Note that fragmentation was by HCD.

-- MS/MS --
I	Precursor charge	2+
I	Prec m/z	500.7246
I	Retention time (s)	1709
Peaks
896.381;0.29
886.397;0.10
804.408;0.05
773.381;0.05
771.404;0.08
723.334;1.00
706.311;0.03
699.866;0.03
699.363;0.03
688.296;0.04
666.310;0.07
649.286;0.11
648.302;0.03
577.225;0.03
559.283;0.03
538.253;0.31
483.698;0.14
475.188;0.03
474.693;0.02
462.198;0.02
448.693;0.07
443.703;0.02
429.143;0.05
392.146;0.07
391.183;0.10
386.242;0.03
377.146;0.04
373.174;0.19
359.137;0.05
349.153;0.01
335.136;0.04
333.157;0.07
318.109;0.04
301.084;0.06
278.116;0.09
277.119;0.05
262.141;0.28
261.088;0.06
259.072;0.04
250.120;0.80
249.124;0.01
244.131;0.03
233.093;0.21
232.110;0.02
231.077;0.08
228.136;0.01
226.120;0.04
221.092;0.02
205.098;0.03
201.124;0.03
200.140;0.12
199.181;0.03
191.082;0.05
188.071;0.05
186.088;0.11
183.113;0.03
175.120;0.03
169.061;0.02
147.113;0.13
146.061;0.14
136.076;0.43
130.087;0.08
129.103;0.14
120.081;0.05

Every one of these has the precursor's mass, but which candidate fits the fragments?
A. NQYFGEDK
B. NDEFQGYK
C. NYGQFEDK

Select C (NYGQFEDK). Number of matched b and y ions: 5 for A, 3 for B and 10 for C.

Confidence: 99%
Explained peaks: 147.11 is y1 +K, 262.14 is y2 +D, 391.18 is y3 +E, 538.25 is y4 +F, 666.31 is y5 +Q, 723.33 is y6 +G, 886.40 is y7 +Y, 443.70 is y7++, 278.12 is b2 +NY, 335.14 is b3 +G, 129.10 is y1-H2O, 130.09 is y1-NH3, 244.13 is y2-H2O, 373.17 is y3-H2O, 648.30 is y5-H2O, 649.29 is y5-NH3, 706.31 is y6-NH3, 261.09 is b2-NH3, 318.11 is b3-NH3, 250.12 is a2, 186.09 is int. GQ, 221.09 is int. YG, 249.12 is int. FE-CO, 277.12 is int. FE, 333.16 is int. GQF, 349.15 is int. YGQ, 392.15 is int. FED, 462.20 is int. GQFE, 120.08 is imm(F), 136.08 is imm(Y)